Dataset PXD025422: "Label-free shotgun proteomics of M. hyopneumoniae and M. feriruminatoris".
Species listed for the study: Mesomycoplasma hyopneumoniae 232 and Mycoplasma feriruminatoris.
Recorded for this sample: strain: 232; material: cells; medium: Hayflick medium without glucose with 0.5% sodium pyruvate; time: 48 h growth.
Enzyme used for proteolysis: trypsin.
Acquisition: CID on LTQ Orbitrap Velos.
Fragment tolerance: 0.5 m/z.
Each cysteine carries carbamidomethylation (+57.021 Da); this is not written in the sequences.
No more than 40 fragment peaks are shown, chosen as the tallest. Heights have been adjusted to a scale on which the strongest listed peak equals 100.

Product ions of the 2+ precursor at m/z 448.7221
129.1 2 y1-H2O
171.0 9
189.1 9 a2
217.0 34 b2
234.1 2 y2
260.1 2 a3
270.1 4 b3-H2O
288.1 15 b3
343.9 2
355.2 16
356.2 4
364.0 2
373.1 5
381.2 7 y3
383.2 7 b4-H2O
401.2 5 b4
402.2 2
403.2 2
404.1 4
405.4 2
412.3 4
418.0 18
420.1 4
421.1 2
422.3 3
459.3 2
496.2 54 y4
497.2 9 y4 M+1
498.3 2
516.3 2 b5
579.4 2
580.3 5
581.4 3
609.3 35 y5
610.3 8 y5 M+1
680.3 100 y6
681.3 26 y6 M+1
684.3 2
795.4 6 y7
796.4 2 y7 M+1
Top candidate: TDAIDFSK
Confidence: very high, 99%
Competing matches: n/a
Mods: none | Monoisotopic mass: 895.4287 Da | Mass error: +1.0 ppm | Matched intensity: 77% | Protein: P110 membrane protein (p110, Q600G1) | Protein positions: 95-102 | Organism: Mesomycoplasma hyopneumoniae | Precursor neutral mass: 895.430 Da | Termini: one end was not made by the enzyme